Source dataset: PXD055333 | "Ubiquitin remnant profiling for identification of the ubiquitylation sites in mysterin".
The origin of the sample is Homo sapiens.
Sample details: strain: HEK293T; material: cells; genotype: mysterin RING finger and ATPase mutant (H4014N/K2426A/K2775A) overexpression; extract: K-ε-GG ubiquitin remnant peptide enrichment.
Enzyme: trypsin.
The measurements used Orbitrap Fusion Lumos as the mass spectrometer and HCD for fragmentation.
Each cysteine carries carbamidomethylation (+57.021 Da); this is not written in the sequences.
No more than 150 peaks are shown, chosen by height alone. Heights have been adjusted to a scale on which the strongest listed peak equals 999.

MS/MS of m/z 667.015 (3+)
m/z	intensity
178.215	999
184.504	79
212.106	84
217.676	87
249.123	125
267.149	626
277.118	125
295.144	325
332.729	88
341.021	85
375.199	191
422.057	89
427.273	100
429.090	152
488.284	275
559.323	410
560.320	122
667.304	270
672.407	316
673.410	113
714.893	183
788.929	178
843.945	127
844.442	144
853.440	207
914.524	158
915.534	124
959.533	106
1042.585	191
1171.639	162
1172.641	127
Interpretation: FFEFGSLEQK(gg)LALAER 99%
Modifications: a diglycine remnant of ubiquitin on K10 | Formula: C92H139N23O27 | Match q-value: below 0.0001 | Organism: Homo sapiens | Observed mass: 1998.023 Da | Order not fixed by the main ion series: E3-F4, G5-L7, A14-R16
Identified fragments: internal FE-CO (249.123); a2 (267.149); internal FE (277.118); b2 (295.144); y3 (375.199); y4 (488.284); y5 (559.323); y6 (672.407); y6 M+1 (673.410); y12(2+) (714.893); y14-H2O(2+) (843.945); y14-NH3(2+) (844.442); y7 (914.524); y7 M+1 (915.534); y8 (1042.585); y9 (1171.639); y9 M+1 (1172.641)